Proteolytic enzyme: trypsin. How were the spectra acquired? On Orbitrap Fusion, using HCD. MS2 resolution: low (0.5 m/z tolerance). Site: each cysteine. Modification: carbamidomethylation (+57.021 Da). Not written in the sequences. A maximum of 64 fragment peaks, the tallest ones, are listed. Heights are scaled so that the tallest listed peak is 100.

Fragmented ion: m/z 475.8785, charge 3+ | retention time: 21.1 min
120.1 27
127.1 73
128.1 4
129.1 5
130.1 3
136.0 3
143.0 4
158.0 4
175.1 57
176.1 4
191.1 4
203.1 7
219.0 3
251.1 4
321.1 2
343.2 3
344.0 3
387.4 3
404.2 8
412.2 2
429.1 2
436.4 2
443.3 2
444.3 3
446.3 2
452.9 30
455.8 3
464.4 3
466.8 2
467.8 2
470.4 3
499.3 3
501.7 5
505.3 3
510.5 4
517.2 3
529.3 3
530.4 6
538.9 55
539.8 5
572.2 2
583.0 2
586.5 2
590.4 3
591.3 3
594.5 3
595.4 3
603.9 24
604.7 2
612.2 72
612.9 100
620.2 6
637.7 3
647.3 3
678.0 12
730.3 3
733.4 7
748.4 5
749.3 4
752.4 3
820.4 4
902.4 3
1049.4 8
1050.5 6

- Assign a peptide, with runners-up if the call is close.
  AMFGDRTNENDR
How sure: 0.99

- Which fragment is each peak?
  * 612.2 = y10²⁺
* 175.1 = y1
* 538.9 = y9²⁺
* 452.9 = y7²⁺
* 120.1 = immonium F
* 678.0 = y11²⁺
* 404.2 = y3
* 203.1 = b2
* 748.4 = y6
* 647.3 = y5
* 730.3 = y6-H2O

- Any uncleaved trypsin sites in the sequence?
  The chain stayed uncut after R6, which makes 1.

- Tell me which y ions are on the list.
  y1, y3, y5, y6, y7, y9, y10 and y11.